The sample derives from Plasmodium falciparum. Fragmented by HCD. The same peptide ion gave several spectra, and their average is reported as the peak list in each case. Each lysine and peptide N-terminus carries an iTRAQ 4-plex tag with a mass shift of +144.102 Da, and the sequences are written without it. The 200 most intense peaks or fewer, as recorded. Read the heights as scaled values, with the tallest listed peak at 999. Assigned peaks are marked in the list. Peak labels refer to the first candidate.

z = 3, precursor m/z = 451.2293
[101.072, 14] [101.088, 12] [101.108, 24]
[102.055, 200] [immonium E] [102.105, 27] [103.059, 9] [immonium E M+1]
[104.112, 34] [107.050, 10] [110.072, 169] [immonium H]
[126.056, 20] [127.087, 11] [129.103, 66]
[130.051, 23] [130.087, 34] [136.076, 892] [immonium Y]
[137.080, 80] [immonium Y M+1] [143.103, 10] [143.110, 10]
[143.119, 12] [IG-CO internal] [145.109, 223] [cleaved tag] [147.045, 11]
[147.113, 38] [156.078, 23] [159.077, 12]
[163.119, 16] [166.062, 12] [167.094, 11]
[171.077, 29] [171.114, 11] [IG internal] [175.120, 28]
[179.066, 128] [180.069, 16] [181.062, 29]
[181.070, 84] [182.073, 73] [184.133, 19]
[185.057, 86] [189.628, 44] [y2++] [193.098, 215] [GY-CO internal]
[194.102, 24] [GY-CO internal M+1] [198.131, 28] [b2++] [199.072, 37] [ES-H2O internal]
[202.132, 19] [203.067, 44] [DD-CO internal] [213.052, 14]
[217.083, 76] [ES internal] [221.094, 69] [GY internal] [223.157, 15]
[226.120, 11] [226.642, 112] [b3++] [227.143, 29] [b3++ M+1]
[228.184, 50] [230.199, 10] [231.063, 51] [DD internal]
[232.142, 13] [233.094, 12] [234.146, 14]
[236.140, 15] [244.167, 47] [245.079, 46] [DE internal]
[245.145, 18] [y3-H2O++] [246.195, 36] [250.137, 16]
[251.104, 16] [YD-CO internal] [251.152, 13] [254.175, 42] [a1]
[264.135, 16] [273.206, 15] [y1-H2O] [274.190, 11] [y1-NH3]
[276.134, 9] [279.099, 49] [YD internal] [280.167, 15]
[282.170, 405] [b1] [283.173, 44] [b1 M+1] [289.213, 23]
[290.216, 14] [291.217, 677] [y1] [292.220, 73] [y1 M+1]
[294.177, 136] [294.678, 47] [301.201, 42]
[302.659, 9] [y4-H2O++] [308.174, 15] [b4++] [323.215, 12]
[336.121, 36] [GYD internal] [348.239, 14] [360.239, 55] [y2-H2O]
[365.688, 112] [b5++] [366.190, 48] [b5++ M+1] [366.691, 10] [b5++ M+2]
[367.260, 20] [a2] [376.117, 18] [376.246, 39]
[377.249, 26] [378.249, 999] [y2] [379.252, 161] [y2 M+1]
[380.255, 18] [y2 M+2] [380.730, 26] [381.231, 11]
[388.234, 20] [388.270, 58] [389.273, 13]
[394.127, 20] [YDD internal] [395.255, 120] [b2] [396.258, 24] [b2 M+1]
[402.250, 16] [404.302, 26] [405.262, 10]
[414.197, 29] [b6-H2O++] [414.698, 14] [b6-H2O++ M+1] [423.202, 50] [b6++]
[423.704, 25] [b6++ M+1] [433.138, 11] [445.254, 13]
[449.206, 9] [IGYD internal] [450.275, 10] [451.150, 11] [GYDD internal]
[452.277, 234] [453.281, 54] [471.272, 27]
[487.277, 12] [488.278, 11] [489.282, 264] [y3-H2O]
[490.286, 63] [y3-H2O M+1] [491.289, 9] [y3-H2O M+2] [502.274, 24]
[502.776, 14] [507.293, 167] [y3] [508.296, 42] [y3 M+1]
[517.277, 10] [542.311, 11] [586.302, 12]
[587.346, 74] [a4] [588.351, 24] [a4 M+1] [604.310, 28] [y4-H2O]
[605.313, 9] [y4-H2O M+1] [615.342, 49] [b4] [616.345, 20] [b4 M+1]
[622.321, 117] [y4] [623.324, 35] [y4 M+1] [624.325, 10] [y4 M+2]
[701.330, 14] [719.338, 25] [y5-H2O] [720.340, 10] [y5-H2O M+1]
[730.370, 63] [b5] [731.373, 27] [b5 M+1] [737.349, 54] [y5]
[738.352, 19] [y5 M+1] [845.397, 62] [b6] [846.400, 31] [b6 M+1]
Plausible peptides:
* HIGYDDESK - 99%
Modified residues: only the fixed ones
Matched intensity: 75%
Order taken from the database: none